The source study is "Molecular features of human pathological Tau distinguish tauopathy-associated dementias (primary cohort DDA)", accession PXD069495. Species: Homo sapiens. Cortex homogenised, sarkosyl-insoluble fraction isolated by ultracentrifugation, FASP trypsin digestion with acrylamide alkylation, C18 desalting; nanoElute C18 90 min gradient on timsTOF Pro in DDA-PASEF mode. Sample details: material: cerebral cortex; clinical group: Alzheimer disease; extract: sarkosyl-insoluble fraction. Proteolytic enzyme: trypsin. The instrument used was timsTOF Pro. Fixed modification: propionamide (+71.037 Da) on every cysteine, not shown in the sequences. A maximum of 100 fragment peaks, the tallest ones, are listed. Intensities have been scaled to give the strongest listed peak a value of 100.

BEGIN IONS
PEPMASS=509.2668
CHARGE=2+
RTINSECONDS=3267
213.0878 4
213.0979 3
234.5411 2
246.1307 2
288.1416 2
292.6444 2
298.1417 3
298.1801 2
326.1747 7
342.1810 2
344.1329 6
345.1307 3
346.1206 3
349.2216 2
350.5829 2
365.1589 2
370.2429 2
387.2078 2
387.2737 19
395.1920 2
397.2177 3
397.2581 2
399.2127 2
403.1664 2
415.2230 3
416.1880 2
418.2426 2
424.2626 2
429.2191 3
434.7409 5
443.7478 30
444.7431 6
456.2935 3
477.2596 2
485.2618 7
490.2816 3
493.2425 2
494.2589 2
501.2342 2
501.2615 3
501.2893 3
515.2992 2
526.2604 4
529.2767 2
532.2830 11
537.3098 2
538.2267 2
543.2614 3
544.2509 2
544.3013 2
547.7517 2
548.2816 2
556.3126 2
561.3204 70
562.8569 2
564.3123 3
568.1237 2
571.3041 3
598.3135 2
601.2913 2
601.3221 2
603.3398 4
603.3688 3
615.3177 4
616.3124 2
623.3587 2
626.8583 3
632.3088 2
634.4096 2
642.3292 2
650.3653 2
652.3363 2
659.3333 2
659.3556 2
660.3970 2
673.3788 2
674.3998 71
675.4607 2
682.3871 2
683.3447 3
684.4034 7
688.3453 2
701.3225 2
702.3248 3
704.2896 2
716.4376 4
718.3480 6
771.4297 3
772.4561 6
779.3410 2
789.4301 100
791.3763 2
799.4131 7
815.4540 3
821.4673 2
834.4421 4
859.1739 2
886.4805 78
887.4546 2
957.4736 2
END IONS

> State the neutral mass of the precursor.
By the relation M = (m/z − 1.00728) × 2, M is 1016.519 Da.

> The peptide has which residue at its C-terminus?
Arginine, R.

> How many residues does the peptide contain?
8 residues in total.

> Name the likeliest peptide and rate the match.
MPDICVIR
How sure: almost certain, 99%
Close rivals: none

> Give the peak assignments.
{"213.0878": "internal PD", "288.1416": "internal IC", "326.1747": "internal PDI", "344.1329": "b3", "370.2429": "y3-NH3", "387.2078": "internal ICV", "387.2737": "y3", "403.1664": "internal DIC", "434.7409": "y7-H2O²⁺", "443.7478": "y7²⁺", "544.3013": "y4-NH3", "561.3204": "y4", "674.3998": "y5", "771.4297": "y6-H2O", "789.4301": "y6", "886.4805": "y7"}

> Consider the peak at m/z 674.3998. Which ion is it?
m/z 674.3998 is due to y5, that is, the last 5 residues (ICVIR), charge 1+.